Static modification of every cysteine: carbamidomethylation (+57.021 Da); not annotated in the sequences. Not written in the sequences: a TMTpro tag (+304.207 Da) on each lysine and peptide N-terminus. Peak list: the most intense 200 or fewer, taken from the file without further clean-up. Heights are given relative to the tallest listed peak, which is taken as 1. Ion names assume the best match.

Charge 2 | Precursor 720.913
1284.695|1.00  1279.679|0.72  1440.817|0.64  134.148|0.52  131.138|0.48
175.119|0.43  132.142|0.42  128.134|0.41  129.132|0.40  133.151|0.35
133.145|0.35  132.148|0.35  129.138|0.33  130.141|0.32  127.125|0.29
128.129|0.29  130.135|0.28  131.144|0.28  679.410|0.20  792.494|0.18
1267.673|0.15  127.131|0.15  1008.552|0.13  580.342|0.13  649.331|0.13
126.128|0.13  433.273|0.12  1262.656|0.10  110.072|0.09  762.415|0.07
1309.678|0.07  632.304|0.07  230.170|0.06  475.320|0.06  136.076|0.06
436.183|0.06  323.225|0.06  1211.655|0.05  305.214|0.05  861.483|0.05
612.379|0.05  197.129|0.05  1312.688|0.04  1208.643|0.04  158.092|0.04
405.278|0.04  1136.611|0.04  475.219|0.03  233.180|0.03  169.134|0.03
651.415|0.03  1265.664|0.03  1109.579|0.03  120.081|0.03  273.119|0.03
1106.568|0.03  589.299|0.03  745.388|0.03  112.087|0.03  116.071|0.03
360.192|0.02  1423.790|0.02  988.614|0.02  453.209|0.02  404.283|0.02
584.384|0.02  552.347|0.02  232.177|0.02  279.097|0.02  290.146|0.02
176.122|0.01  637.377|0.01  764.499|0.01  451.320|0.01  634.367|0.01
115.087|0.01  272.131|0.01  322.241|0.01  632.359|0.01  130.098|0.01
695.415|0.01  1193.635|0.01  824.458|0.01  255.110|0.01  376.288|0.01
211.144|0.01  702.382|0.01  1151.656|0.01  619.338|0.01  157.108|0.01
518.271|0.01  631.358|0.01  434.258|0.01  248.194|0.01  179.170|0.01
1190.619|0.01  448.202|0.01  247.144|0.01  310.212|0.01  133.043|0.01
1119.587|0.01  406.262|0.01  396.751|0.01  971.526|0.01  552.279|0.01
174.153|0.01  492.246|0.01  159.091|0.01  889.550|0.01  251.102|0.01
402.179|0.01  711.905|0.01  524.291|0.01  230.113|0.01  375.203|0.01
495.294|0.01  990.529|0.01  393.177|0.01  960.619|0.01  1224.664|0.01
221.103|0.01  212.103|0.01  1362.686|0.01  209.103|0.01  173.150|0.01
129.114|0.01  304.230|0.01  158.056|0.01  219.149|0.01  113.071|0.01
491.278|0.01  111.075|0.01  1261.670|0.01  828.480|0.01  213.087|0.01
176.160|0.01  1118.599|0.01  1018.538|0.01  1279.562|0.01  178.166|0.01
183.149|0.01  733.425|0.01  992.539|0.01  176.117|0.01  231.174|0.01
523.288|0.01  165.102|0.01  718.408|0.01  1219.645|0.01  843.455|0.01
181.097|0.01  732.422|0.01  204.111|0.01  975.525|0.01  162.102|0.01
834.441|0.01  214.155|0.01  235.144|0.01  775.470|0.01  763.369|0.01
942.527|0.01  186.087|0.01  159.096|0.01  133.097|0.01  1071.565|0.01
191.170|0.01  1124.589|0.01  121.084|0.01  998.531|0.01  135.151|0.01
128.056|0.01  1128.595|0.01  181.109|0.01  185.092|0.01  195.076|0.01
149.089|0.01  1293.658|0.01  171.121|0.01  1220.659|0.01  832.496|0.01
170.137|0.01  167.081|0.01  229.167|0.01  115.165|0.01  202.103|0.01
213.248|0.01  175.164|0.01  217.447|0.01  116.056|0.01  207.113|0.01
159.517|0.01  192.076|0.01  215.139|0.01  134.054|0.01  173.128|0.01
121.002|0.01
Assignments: 175.119 y1, 290.146 y2, 453.209 y3, 552.279 y4, 649.331 y5, 762.415 y6, 861.483 y7, 1008.552 y8, 433.273 b1, 580.342 b2, 679.410 b3, 792.494 b4, 889.550 b5, 988.614 b6, 157.108 y1-H2O, 158.092 y1-NH3, 272.131 y2-H2O, 273.119 y2-NH3, 436.183 y3-NH3, 632.304 y5-NH3, 745.388 y6-NH3, 775.470 b4-NH3, 405.278 a1, 552.347 a2, 651.415 a3, 764.499 a4, 960.619 a6, 711.905 p-H2O 2+, 1440.817 p, 310.212 int(VLP), 360.192 int(PVY), 475.219 int(PVYD), 112.087 Imm-R-NH3, 120.081 Imm-F, 129.114 Imm-R, 136.076 Imm-Y, 305.214 cleaved tag, 126.128 reporter, 127.125 reporter, 127.131 reporter, 128.129 reporter, 128.134 reporter, 129.132 reporter, 129.138 reporter, 130.135 reporter, 130.141 reporter, 131.138 reporter, 131.144 reporter, 132.142 reporter, 132.148 reporter, 133.145 reporter, 133.151 reporter, 134.148 reporter, 135.151 reporter, 121.084 Imm-F isotope, 159.096 y1-NH3 isotope, 176.122 y1 isotope
Best candidate: QFVLPVYDR 99%
Modified residues: only the fixed ones
Calculated mass: 1439.8097 Da
Share of listed intensity explained: 70%
Backbone bonds with an ion: 8 of 8
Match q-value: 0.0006
Protein's organism: Python bivittatus
Measured neutral mass: 1439.811 Da

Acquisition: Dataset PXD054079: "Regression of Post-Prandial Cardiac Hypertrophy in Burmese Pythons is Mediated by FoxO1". Organism(s): Python bivittatus. Recorded for this sample: material: heart ventricle tissue; mixed: pooled feeding timepoints (TMT multiplex). Proteolysis was carried out with trypsin. Measured on Q Exactive HF-X. These are deconvoluted peaks, so an ion of higher charge, the precursor included, can appear at its 1+ m/z.